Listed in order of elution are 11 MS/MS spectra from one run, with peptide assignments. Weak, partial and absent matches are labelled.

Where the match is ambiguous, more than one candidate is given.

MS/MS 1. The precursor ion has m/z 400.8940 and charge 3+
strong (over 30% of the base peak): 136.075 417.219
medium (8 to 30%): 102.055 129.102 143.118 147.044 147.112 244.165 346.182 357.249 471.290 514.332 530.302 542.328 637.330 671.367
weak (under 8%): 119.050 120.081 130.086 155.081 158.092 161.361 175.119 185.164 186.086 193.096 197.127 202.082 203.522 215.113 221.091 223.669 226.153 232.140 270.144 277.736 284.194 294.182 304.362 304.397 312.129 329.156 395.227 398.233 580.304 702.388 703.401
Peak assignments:
- 175.119: y1 +R
- 232.140: y2 +G
- 346.182: y3 +N
- 417.219: y4 +A
- 530.302: y5 +L
- 244.165: b2 +TK[Methyl]
- 357.249: b3 +L
- 471.290: b4 +N
- 542.328: b5 +A
- 671.367: b6 +E
- 158.092: y1-17
- 215.113: y2-17
- 329.156: y3-17
- 226.153: b2-18
- 514.332: a5
- 102.055: E immonium
Likeliest peptide: TK[Methyl]LNAELANGR
Est. probability: 0.50
Not ruled out: TK[Methyl]LNAEIANGR [0.35]
Leucine and isoleucine cannot be told apart here.

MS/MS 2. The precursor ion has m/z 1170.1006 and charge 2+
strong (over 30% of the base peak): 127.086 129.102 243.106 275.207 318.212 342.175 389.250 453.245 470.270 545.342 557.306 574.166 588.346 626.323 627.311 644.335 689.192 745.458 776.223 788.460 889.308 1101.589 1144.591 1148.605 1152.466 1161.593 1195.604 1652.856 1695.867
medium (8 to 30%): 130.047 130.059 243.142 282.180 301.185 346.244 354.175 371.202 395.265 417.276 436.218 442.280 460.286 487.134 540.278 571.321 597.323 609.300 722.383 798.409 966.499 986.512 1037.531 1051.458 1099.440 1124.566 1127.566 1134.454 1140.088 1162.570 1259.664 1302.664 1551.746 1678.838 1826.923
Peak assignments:
- 318.212: y2 +K[Carbamyl]K
- 389.250: y3 +A
- 460.286: y4 +A
- 588.346: y6 +GA
- 788.460: y8 +SI
- 1144.591: y12
- 1302.664: y14 +SA
- 1695.867: y19
- 243.142: b2 +KN
- 371.202: b3 +Q
- 470.270: b4 +V
- 557.306: b5 +S
- 644.335: b6 +S
- 798.409: b8 +PG
- 966.499: b10 +PA
- 1037.531: b11 +A
- 1124.566: b12 +S
- 1195.604: b13 +A
- 1551.746: b17
- 129.102: y1-18
- 301.185: y2-17
- 571.321: y6-17
- 1127.566: y12-17
- 1678.838: y19-17
- 354.175: b3-17
- 453.245: b4-17
- 540.278: b5-17
- 626.323: b6-18
- 627.311: b6-17
- 1161.593: p-17^2+
- 243.106: int NQ
- 342.175: int NQV
Likeliest peptide: KNQVSSPGPAASAPSGDSIGAAAK[Carbamyl]K
Est. probability: 0.90

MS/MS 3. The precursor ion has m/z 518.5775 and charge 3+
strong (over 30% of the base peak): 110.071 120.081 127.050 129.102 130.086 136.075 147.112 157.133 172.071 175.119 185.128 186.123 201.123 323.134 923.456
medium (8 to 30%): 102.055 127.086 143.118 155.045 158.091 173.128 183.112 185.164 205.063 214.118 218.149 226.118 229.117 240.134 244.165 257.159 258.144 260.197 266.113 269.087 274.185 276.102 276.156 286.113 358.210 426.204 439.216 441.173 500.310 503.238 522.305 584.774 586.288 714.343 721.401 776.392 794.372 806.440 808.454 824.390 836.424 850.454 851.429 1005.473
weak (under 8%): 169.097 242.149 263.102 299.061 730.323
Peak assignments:
- 147.112: y1 +K
- 276.156: y2 +E
- 439.216: y3 +Y
- 586.288: y4 +F
- 714.343: y5 +Q
- 426.204: y6^2+ +H
- 1005.473: y8 +GP
- 503.238: y8^2+
- 584.774: y9^2+ +Y
- 172.071: b2 +GN
- 286.113: b3 +N
- 129.102: y1-18
- 130.086: y1-17
- 258.144: y2-18
- 155.045: b2-17
- 269.087: b3-17
- 102.055: E immonium
- 110.071: H immonium
- 120.081: F immonium
- 136.075: Y immonium
Likeliest peptide: GNNVYGPHQFYEK as its M+1 isotope
Est. probability: 0.99

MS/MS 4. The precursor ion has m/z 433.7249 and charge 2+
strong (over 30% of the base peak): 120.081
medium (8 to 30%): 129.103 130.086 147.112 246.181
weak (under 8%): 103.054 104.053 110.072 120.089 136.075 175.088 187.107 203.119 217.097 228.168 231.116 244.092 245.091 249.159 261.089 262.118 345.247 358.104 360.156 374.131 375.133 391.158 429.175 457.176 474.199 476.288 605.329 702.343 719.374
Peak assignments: no assignments
Likeliest peptide: unassigned

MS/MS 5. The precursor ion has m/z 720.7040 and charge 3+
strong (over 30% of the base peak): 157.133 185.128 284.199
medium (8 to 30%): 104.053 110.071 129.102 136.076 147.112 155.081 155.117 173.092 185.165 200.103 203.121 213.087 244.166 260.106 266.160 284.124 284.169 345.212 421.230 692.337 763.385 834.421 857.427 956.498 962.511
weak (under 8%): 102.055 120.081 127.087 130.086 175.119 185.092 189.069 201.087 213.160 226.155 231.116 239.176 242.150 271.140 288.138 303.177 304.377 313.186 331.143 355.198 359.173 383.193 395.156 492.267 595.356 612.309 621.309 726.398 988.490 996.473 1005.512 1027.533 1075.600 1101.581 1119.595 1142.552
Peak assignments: no assignments
Likeliest peptide: none found

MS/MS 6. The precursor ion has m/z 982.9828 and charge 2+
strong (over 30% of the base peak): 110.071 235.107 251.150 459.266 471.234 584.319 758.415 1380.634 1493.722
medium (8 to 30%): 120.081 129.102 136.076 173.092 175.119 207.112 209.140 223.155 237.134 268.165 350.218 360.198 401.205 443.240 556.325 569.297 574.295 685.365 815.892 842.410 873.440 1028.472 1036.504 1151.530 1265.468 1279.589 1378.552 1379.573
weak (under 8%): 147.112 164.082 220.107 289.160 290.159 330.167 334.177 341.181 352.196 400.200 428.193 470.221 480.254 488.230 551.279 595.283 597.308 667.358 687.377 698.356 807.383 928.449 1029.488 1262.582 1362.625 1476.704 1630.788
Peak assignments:
- 175.119: y1 +R
- 289.160: y2 +N
- 360.198: y3 +A
- 459.266: y4 +V
- 574.295: y5 +D
- 687.377: y6 +L
- 758.415: y7 +A
- 873.440: y8 +D
- 1036.504: y9 +Y
- 1151.530: y10 +D
- 1279.589: y11 +Q
- 1380.634: y12 +T
- 1493.722: y13 +L
- 1630.788: y14 +H
- 815.892: y14^2+
- 235.107: b2 +AY
- 334.177: b3 +V
- 471.234: b4 +H
- 584.319: b5 +L
- 685.365: b6 +T
- 928.449: b8 +QD
- 1362.625: y12-18
- 1476.704: y13-17
- 807.383: y14-17^2+
- 667.358: b6-18
- 207.112: a2
- 443.240: a4
- 556.325: a5
- 209.140: int VH-28
- 223.155: int HL-28
- 237.134: int VH
- 251.150: int HL
- 350.218: int VHL
- 352.196: int HLT
- 400.200: int YVH
- 480.254: int HLTQ
- 110.071: H immonium
- 136.076: Y immonium
Likeliest peptide: AYVHLTQDYDALDVANR as its M+1 isotope
Est. probability: 0.99

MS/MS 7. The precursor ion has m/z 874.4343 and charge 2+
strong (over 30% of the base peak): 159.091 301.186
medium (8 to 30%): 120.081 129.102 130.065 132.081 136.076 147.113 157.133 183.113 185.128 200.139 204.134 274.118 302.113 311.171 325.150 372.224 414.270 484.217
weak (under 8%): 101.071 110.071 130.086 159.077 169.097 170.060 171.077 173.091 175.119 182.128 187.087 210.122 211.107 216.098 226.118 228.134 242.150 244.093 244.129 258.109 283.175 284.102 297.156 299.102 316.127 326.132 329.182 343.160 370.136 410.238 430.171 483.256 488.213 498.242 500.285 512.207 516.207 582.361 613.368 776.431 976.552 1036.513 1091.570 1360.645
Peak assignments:
- 147.113: y1 +K
- 204.134: y2 +G
- 414.270: y4 +PL
- 582.361: y6 +PA
- 129.102: y1-18
- 130.086: y1-17
Likeliest peptide: MSEEIM[Oxidation]SVELPAPLGK as its M+1 isotope
Est. probability: 0.35
Not ruled out: WDRPRLSGAVM[Oxidation]SGSGR [0.15]
The evidence is split between these peptides.

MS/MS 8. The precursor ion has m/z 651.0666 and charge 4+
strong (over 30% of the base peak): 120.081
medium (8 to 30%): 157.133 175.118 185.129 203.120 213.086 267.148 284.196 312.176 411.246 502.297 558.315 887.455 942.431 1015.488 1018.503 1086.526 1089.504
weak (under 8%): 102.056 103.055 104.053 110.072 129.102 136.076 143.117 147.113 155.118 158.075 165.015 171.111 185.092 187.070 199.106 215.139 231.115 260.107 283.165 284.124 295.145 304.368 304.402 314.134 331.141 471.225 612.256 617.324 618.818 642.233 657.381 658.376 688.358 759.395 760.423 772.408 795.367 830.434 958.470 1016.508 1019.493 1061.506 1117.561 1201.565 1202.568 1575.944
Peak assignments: no assignments
Likeliest peptide: no peptide assigned

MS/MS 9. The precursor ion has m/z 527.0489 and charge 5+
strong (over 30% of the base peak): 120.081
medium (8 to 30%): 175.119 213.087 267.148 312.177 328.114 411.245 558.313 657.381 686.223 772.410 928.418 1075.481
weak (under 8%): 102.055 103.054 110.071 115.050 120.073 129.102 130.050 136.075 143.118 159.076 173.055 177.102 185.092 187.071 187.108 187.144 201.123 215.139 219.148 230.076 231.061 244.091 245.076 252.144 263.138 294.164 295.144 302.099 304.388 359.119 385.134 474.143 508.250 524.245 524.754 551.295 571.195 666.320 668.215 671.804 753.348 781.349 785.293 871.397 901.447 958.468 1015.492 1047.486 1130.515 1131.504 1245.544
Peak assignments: no assignments
Likeliest peptide: no confident match

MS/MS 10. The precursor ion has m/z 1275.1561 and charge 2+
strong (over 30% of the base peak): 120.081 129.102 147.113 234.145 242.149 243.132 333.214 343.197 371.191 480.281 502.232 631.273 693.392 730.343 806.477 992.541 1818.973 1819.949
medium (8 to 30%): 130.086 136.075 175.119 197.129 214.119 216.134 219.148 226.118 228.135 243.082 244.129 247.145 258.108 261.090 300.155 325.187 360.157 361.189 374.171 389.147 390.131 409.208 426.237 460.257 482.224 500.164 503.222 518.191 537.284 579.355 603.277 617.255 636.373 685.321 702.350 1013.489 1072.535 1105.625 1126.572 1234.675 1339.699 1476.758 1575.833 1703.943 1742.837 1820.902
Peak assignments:
- 147.113: y1 +K
- 234.145: y2 +S
- 333.214: y3 +V
- 480.281: y4 +F
- 579.355: y5 +V
- 636.373: y6 +G
- 693.392: y7 +G
- 806.477: y8 +I
- 992.541: y10 +GE
- 1105.625: y11 +L
- 1234.675: y12 +E
- 1476.758: y14 +NQ
- 1575.833: y15 +V
- 1703.943: y16 +K
- 1818.973: y17 +N[Deamidated]
- 242.149: b3 +GAI
- 371.191: b4 +E
- 502.232: b5 +M
- 631.273: b6 +E
- 730.343: b7 +V
- 1072.535: b10 +N[Deamidated]KV
- 1742.837: b16
- 129.102: y1-18
- 130.086: y1-17
- 216.134: y2-18
- 343.197: a4
- 603.277: a6
- 702.350: a7
- 214.119: int VN
- 219.148: int VF-28
- 228.135: int IGG
- 243.082: int EM-18
- 243.132: int IE
- 244.129: int N[Deamidated]K
- 247.145: int VF
- 258.108: int QE
- 261.090: int EM
- 300.155: int ELG
- 360.157: int MEV
- 361.189: int GGVF
- 390.131: int EME
- 120.081: F immonium
Likeliest peptide: GAIEMEVN[Deamidated]KVNQELGEIGGVFVSK as its M+1 isotope
Est. probability: 0.90

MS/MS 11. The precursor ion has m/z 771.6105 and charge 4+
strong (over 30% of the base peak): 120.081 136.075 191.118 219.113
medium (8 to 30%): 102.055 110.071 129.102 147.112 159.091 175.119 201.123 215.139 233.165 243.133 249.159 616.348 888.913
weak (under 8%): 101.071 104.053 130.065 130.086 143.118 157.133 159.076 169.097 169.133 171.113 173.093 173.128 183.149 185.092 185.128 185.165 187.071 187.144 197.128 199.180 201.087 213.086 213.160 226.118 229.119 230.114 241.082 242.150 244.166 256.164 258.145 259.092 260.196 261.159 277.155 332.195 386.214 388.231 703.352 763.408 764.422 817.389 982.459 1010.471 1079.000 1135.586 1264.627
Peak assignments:
- 175.119: y1 +R
- 388.231: y3 +NV
- 703.352: y5 +WE
- 817.389: y6 +N
- 888.913: y14^2+
- 1010.471: y16^2+ +GW
- 1079.000: y17^2+ +H
- 219.113: b2 +AF
- 332.195: b3 +L
- 191.118: a2
- 185.092: int PS
- 201.123: int EV-28
- 215.139: int LE-28
- 229.119: int EV
- 233.165: int FL-28
- 241.082: int EE-18
- 243.133: int LE
- 259.092: int EE
- 261.159: int FL
- 102.055: E immonium
- 110.071: H immonium
- 120.081: F immonium
- 159.091: W immonium
Likeliest peptide: AFLEESFTHGWPSFRDEEVNWENVR as its M+2 isotope
Est. probability: 0.90

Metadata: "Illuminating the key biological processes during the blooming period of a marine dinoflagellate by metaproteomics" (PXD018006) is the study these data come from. The sample was sourced from Prorocentrum donghaiense. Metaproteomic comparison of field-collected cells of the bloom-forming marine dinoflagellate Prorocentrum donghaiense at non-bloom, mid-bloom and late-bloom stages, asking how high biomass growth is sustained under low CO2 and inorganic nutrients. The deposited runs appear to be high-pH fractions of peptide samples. Recorded for this sample: material: cells (field phytoplankton); setting: coastal sea, dinoflagellate bloom area; extract: tryptic peptides, high-pH reversed-phase fraction. Enzyme: trypsin. Instrument: Q Exactive HF (fragmentation by HCD).